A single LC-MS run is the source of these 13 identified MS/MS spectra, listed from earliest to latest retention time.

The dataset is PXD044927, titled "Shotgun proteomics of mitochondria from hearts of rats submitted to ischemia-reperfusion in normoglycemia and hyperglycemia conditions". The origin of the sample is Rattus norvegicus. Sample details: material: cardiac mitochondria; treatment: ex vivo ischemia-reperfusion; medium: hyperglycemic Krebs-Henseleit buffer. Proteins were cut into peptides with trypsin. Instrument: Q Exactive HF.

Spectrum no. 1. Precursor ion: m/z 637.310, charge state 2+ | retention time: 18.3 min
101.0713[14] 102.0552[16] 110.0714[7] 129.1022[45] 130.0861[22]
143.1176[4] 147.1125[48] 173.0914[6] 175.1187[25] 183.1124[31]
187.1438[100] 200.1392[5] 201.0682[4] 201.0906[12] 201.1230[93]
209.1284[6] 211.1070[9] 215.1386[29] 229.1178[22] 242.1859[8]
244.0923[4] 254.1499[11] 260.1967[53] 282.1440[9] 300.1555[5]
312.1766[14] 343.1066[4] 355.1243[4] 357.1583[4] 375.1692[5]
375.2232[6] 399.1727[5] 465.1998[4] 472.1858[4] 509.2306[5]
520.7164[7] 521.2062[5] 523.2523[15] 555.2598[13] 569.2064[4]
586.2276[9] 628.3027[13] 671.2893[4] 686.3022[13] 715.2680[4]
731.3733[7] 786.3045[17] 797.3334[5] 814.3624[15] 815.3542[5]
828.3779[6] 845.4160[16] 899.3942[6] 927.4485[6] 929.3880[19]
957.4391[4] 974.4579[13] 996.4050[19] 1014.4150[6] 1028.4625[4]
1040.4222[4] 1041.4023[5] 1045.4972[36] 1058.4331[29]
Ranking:
  EVAENC(nem)KDIK (near certain)
Fragment annotation:
102.0552,a1
129.1022,y1-H2O
130.0861,y1-NH3
147.1125,y1
201.1230,a2
211.1070,b2-H2O
229.1178,b2
242.1859,y2-H2O
244.0923,internal EN
260.1967,y2
282.1440,b3-H2O
300.1555,b3
343.1066,internal NC(nem)
357.1583,internal C(nem)K
375.2232,y3
472.1858,internal C(nem)KD
523.2523,y8++
586.2276,internal NC(nem)KD
628.3027,precursor-H2O++
731.3733,y5
845.4160,y6
899.3942,b7
957.4391,y7-NH3
974.4579,y7
996.4050,b8-H2O
1014.4150,b8
1028.4625,y8-NH3
1045.4972,y8
Looks chimeric with: TLEDQMNEHR, 2+, precursor 636.79. Ions: y1 175.1187, b2 215.1386, y2 312.1766, y4 555.2598, y5 686.3022, y6 814.3624, y7 929.3880, y8 1058.4331

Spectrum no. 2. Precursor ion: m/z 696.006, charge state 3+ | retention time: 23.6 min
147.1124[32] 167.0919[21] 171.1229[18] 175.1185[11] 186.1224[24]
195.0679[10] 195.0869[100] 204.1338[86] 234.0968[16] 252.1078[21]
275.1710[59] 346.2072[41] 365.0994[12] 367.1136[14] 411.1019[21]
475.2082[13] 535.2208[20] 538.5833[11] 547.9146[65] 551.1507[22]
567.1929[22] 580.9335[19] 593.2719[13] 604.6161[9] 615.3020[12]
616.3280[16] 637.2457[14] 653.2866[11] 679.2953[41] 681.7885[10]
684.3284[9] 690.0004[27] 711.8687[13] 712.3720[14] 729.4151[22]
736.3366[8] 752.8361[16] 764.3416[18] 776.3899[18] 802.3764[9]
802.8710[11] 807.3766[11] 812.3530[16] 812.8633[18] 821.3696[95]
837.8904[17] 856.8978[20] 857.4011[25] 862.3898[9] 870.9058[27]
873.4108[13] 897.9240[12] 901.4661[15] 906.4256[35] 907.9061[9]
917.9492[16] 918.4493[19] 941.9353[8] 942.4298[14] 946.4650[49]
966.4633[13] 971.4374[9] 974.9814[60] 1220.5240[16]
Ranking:
  HGGPADEERHVGDLGNVAAGK (near certain)
Fragment annotation:
147.1124,y1
167.0919,a2
186.1224,y2-H2O
195.0869,b2
204.1338,y2
234.0968,b3-H2O
252.1078,b3
275.1710,y3
346.2072,y4
475.2082,b9++
535.2208,b6
593.2719,b11++
679.2953,b13++
690.0004,precursor-H2O+++
711.8687,y14++
712.3720,y14++ isotope
729.4151,y8
764.3416,b15++
776.3899,y15++
812.3530,b16-H2O++
812.8633,b16-NH3++
821.3696,b16++
862.3898,b17-NH3++
870.9058,b17++
901.4661,y10
906.4256,b18++
917.9492,y18++
918.4493,y18++ isotope
941.9353,b19++
942.4298,b19++ isotope
946.4650,y19++
966.4633,y20-NH3++
974.9814,y20++

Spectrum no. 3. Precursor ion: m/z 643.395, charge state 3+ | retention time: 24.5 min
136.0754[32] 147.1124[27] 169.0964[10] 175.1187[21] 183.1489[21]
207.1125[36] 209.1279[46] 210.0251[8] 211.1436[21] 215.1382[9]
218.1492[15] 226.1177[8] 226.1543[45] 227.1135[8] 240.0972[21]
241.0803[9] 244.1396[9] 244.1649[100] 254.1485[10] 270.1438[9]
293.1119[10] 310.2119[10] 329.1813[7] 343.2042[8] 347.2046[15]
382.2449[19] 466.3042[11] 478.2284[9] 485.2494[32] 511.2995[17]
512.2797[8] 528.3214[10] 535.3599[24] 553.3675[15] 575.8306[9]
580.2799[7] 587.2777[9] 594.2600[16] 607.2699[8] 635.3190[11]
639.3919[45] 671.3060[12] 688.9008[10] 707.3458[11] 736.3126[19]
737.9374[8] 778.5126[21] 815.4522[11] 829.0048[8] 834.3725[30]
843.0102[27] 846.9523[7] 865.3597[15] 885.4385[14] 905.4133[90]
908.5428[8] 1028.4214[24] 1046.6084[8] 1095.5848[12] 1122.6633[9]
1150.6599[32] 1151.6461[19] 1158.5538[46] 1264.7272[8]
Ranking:
  SRVPAKPATLEPKPIVPK (near certain)
Fragment annotation:
147.1124,y1
226.1543,y2-H2O
227.1135,b2-NH3
244.1396,b2
244.1649,y2
270.1438,internal PAT
310.2119,internal PIV
343.2042,b3
511.2995,b5
535.3599,internal PKPIV
553.3675,y5
575.8306,b11++
639.3919,b6
778.5126,y7
843.0102,b16++
908.5428,b9
1122.6633,a11
1150.6599,b11

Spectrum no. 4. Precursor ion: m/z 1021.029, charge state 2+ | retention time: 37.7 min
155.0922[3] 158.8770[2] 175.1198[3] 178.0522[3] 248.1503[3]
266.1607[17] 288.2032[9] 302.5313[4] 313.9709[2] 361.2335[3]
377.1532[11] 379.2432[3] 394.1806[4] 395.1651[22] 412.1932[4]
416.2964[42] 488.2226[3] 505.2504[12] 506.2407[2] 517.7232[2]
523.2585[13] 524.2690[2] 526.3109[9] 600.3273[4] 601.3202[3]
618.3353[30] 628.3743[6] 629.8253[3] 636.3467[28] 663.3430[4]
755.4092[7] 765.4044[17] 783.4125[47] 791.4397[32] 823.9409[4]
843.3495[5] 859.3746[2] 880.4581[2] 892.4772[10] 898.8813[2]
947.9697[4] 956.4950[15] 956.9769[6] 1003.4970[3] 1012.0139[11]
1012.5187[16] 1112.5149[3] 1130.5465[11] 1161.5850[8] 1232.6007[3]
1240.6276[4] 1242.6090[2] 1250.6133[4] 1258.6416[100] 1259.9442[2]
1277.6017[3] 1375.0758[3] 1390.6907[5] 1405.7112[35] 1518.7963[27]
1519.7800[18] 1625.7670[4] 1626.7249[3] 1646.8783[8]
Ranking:
  EQHKLFPPSADYPDLRK (near certain)
Fragment annotation:
266.1607,internal HK
377.1532,b3-H2O
379.2432,internal HKL
395.1651,b3
416.2964,y3
505.2504,b4-H2O
506.2407,b4-NH3
523.2585,b4
524.2690,b9-NH3++
526.3109,internal HKLF
618.3353,b5-H2O
628.3743,y5
629.8253,y11++
636.3467,b5
765.4044,b6-H2O
783.4125,b6
791.4397,y6
823.9409,y14++
880.4581,b7
892.4772,y15++
947.9697,b16++
956.4950,y16++
1012.0139,precursor-H2O++
1012.5187,precursor-NH3++
1161.5850,y10
1232.6007,b11-H2O
1240.6276,y11-H2O
1250.6133,b11
1258.6416,y11
1405.7112,y12
1518.7963,y13
1625.7670,b14
1646.8783,y14

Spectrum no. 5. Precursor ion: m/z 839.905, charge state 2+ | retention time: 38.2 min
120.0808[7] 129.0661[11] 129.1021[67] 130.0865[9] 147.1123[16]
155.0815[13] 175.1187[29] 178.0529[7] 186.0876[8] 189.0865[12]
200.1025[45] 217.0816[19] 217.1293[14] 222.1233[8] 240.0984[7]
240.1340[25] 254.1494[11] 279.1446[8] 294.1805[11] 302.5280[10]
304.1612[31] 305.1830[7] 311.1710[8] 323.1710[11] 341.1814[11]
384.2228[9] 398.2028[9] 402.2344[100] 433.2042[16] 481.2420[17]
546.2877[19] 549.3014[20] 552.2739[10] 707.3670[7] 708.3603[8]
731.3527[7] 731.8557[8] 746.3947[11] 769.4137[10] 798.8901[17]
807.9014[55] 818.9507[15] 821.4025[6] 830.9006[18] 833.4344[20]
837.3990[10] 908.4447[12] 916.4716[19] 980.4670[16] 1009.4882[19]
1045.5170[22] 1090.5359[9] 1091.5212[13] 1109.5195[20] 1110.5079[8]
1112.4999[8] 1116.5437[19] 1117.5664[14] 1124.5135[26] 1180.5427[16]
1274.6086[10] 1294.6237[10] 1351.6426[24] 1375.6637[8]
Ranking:
  GAAQGGLDTSNSAFPGTK (near certain)
Fragment annotation:
120.0808,immonium F
129.0661,b2
129.1021,y1-H2O
130.0865,y1-NH3
147.1123,y1
200.1025,b3
305.1830,y3
384.2228,y4-H2O
402.2344,y4
549.3014,y5
707.3670,y7
731.3527,y15-H2O++
731.8557,y15-H2O++ isotope
821.4025,y8
830.9006,precursor-H2O++
908.4447,y9
1009.4882,y10
1112.4999,b13-H2O
1124.5135,y11
1294.6237,y13
1351.6426,y14

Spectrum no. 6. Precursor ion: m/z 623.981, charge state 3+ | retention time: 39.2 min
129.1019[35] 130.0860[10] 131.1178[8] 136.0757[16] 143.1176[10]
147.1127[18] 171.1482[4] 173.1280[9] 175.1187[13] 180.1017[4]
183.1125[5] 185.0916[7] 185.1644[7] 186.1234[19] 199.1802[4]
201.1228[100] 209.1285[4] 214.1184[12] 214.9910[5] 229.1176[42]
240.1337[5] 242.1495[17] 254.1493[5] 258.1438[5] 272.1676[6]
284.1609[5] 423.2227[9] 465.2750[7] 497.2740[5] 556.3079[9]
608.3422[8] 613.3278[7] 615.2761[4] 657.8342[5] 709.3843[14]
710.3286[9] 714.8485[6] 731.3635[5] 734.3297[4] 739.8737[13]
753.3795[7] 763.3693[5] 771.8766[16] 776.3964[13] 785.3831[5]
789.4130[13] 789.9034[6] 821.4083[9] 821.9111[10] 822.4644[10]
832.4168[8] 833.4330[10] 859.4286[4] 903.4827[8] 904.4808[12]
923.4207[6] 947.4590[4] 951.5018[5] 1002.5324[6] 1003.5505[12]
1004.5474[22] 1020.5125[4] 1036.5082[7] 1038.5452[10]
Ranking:
  DLVNDM(ox)KSELTGKFEK (near certain)
Fragment annotation:
129.1019,y1-H2O
130.0860,y1-NH3
147.1127,y1
201.1228,a2
229.1176,b2
258.1438,y2-H2O
423.2227,y3
608.3422,y5
709.3843,y6
714.8485,y12++
739.8737,y13-CH4SO++
763.3693,y13-NH3++
771.8766,y13++
789.4130,y14-CH4SO++
821.4083,y14++
821.9111,y14++ isotope
822.4644,y7
951.5018,y8
1038.5452,y9

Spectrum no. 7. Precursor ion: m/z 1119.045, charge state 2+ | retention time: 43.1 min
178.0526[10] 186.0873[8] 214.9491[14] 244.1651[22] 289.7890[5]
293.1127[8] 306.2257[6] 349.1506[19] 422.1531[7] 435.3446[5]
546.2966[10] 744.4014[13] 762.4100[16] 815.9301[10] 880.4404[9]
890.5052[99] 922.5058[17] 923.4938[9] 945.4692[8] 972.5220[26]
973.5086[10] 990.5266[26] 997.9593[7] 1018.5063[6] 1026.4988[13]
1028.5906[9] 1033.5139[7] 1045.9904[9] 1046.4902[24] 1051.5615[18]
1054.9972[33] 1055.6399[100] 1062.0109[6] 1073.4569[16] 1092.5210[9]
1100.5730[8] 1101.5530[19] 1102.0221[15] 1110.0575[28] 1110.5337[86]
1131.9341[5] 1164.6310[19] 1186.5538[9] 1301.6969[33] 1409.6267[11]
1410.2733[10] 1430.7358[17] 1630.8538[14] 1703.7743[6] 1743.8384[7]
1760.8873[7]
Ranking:
  NAYEESLEHLETFKRENK (near certain)
Fragment annotation:
186.0873,b2
349.1506,b3
422.1531,internal YEE
546.2966,y4
815.9301,y13++
880.4404,y14++
922.5058,y7
1026.4988,y16++
1045.9904,b17++
1051.5615,y8
1062.0109,y17++
1073.4569,b9
1110.0575,precursor-H2O++
1110.5337,precursor-NH3++
1164.6310,y9
1186.5538,b10
1301.6969,y10
1430.7358,y11
1630.8538,y13

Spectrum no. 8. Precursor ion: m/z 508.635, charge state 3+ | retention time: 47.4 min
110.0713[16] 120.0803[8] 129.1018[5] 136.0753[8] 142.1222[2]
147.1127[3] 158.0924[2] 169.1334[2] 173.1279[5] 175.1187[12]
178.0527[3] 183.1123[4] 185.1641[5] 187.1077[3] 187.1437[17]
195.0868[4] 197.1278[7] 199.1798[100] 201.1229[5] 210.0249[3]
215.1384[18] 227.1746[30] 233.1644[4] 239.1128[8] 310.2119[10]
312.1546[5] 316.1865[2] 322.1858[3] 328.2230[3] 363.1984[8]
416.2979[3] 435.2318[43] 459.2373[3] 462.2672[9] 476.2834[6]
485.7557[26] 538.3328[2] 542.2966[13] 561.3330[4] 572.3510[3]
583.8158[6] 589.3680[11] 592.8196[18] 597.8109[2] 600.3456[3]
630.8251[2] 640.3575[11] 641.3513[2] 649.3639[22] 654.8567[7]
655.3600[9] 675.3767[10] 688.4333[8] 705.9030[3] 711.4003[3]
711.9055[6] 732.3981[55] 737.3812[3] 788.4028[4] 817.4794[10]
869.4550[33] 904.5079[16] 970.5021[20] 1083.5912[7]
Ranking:
  LILTLTHGNVVSTR (near certain)
Fragment annotation:
110.0713,immonium H
158.0924,y1-NH3
175.1187,y1
187.1077,internal VS
187.1437,internal LT-CO
195.0868,internal HG
197.1278,internal LT-H2O
199.1798,a2
215.1384,internal LT
227.1746,b2
239.1128,internal TH
310.2119,internal ILT-H2O
316.1865,internal TLT
328.2230,internal ILT
363.1984,y3
435.2318,y8++
462.2672,y4
485.7557,y9++
542.2966,y10++
561.3330,y5
572.3510,b11-H2O++
583.8158,y11-H2O++
592.8196,y11++
640.3575,y12-H2O++
649.3639,y12++
675.3767,y6
705.9030,y13++
732.3981,y7
869.4550,y8
970.5021,y9
1083.5912,y10

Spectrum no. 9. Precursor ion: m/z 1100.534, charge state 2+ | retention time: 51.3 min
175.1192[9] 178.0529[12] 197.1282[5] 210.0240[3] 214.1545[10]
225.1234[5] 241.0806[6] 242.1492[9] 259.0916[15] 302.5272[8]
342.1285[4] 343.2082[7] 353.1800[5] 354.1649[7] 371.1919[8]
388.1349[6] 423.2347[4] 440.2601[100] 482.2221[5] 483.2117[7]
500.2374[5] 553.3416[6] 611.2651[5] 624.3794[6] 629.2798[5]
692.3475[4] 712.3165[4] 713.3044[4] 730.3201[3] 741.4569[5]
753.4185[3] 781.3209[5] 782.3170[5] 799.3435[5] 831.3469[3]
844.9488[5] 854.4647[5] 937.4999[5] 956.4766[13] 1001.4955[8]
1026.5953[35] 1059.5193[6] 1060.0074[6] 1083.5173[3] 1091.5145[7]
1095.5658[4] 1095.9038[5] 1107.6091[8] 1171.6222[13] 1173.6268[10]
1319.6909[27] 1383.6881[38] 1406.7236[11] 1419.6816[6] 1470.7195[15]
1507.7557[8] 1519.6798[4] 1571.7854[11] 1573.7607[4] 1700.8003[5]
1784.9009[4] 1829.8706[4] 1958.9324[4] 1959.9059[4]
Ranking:
  QLEEETSPDGIM(ox)TEALPPAR (very likely)
Fragment annotation:
175.1192,y1
214.1545,a2
225.1234,b2-NH3
241.0806,internal EE-H2O
242.1492,b2
259.0916,internal EE
343.2082,y3
353.1800,b3-H2O
354.1649,b3-NH3
371.1919,b3
388.1349,internal EEE
423.2347,y4-NH3
440.2601,y4
482.2221,b4-H2O
483.2117,b4-NH3
500.2374,b4
553.3416,y5
611.2651,b5-H2O
624.3794,y6
629.2798,b5
692.3475,y13++
712.3165,b6-H2O
713.3044,b6-NH3
730.3201,b6
753.4185,y7
799.3435,b7-H2O
854.4647,y8
1001.4955,y9
1091.5145,precursor-H2O++
1107.6091,y11-CH4SO
1171.6222,y11
1319.6909,y13-CH4SO
1383.6881,y13
1406.7236,y14-CH4SO
1470.7195,y14
1571.7854,y15
1700.8003,y16
1829.8706,y17
1958.9324,y18

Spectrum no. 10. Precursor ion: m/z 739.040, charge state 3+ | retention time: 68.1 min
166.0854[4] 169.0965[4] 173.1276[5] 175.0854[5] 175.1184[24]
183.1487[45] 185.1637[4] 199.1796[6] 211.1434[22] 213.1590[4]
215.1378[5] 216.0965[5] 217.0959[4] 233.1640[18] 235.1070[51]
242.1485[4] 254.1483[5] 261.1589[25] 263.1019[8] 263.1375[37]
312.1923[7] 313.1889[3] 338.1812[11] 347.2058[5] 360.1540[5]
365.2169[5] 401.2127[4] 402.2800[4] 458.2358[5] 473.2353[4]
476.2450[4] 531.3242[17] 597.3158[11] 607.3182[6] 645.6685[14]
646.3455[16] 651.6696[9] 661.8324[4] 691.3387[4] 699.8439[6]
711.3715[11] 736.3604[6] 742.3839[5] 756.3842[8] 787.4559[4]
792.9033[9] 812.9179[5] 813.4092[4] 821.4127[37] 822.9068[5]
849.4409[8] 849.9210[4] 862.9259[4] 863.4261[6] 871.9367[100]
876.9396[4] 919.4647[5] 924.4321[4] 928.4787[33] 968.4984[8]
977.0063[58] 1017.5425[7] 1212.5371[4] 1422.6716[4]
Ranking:
  DFPLTGYVELRYDDEVKR (near certain)
Fragment annotation:
175.1184,y1
183.1487,internal PL-CO
211.1434,internal PL
215.1378,internal LT
235.1070,a2
263.1019,b2
263.1375,internal YV
312.1923,internal PLT
360.1540,b3
402.2800,y3
473.2353,b4
531.3242,y4
597.3158,y9++
646.3455,y5
651.6696,y16+++
661.8324,y10++
711.3715,y11++
792.9033,y12++
821.4127,y13++
862.9259,y14-H2O++
863.4261,y14-NH3++
871.9367,y14++
919.4647,y15-H2O++
924.4321,y7
928.4787,y15++
968.4984,y16-NH3++
977.0063,y16++

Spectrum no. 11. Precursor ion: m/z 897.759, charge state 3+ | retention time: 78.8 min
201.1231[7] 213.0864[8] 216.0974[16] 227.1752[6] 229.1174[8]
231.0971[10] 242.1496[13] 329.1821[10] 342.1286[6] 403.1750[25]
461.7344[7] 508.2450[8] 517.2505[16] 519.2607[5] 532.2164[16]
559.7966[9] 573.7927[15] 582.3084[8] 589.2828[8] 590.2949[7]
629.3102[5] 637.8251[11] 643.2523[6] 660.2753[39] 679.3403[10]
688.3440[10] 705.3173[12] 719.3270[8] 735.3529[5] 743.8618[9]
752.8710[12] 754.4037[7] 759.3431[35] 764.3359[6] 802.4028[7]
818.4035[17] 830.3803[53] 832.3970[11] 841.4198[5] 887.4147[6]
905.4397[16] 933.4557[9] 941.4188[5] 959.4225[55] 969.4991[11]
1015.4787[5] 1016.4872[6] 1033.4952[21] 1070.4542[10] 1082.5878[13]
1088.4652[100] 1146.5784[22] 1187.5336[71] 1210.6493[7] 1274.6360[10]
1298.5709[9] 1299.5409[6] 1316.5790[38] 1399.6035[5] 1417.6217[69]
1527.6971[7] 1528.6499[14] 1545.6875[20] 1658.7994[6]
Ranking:
  KKM(ox)DADLSQLQTEVEEAVQEC(nem)R (near certain)
Fragment annotation:
201.1231,internal LS
213.0864,internal TE-H2O
216.0974,internal SQ
229.1174,internal DL
231.0971,internal TE
242.1496,internal QL
329.1821,internal LSQ
403.1750,y2
508.2450,b9-H2O++
517.2505,b9++
519.2607,b4
532.2164,y3
573.7927,b10++
590.2949,b5
629.3102,b11-NH3++
637.8251,b11++
643.2523,y4-NH3
660.2753,y4
679.3403,b12-H2O++
688.3440,b12++
705.3173,b6
743.8618,b13-H2O++
752.8710,b13++
754.4037,b7-CH4SO
759.3431,y5
764.3359,y12-H2O++
802.4028,b14++
818.4035,b7
830.3803,y6
905.4397,b8
941.4188,y7-H2O
959.4225,y7
969.4991,b9-CH4SO
1015.4787,b9-H2O
1016.4872,b18++
1033.4952,b9
1070.4542,y8-H2O
1082.5878,b10-CH4SO
1088.4652,y8
1146.5784,b10
1187.5336,y9
1274.6360,b11
1298.5709,y10-H2O
1299.5409,y10-NH3
1316.5790,y10
1399.6035,y11-H2O
1417.6217,y11
1528.6499,y12-NH3
1545.6875,y12

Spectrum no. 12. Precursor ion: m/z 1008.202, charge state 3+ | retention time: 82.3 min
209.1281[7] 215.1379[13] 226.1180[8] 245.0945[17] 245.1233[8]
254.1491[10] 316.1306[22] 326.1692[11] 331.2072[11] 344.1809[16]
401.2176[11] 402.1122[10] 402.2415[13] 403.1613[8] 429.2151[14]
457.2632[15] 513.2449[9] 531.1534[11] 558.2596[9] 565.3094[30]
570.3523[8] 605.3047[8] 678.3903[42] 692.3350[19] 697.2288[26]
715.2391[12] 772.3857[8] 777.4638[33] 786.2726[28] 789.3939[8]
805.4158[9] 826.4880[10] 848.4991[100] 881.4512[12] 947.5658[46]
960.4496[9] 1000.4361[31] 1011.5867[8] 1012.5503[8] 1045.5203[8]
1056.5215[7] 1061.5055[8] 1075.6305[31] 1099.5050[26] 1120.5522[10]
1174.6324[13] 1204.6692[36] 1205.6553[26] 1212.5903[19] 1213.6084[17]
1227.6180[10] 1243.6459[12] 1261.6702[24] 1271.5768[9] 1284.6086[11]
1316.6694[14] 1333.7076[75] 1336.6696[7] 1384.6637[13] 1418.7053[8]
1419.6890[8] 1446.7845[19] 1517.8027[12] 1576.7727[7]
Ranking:
  LTELLKQGQYSPM(ox)AIEEQVAVIYAGVR (near certain)
Fragment annotation:
215.1379,b2
245.0945,internal PM(ox)
316.1306,internal PM(ox)A
326.1692,b3-H2O
331.2072,y3
344.1809,b3
402.2415,y4
403.1613,internal SPM(ox)A
429.2151,internal PM(ox)AI
457.2632,b4
558.2596,internal PM(ox)AIE
565.3094,y5
570.3523,b5
678.3903,y6
777.4638,y7
826.4880,b7
848.4991,y8
881.4512,y16++
947.5658,y9
1011.5867,b9
1075.6305,y10
1174.6324,b10
1204.6692,y11
1243.6459,b11-H2O
1261.6702,b11
1316.6694,y12-NH3
1333.7076,y12
1446.7845,y13
1517.8027,y14
1576.7727,b14

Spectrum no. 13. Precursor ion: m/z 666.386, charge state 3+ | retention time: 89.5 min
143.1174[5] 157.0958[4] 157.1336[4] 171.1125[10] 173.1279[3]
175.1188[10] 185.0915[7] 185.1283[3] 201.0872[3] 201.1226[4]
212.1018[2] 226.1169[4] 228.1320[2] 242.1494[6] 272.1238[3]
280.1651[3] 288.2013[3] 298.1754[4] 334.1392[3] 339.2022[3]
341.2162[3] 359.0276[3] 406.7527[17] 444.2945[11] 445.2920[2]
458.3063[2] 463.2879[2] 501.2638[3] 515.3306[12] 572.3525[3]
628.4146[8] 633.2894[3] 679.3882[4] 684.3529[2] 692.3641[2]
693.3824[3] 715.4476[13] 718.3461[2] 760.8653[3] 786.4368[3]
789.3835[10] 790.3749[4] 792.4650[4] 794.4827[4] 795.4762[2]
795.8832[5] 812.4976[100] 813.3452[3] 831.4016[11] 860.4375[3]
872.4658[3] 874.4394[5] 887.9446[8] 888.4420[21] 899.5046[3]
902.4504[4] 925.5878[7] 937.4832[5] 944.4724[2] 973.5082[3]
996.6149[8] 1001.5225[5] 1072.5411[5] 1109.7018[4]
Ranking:
  VAAFDLDGVLALPSIAGVLR (near certain)
Fragment annotation:
143.1174,a2
157.0958,internal GV
157.1336,internal LA-CO
171.1125,b2
173.1279,internal SI-CO
175.1188,y1
185.0915,internal PS
185.1283,internal LA
201.1226,internal SI
228.1320,internal AGV
242.1494,b3
272.1238,internal DGV
280.1651,internal LPS-H2O
288.2013,y2
298.1754,internal LPS
334.1392,internal AFD
341.2162,internal GVLA
406.7527,y8++
444.2945,y4
463.2879,y9++
515.3306,y5
628.4146,y6
715.4476,y7
789.3835,b8
794.4827,y8-H2O
795.4762,y8-NH3
812.4976,y8
888.4420,b9
925.5878,y9
996.6149,y10
1001.5225,b10
1109.7018,y11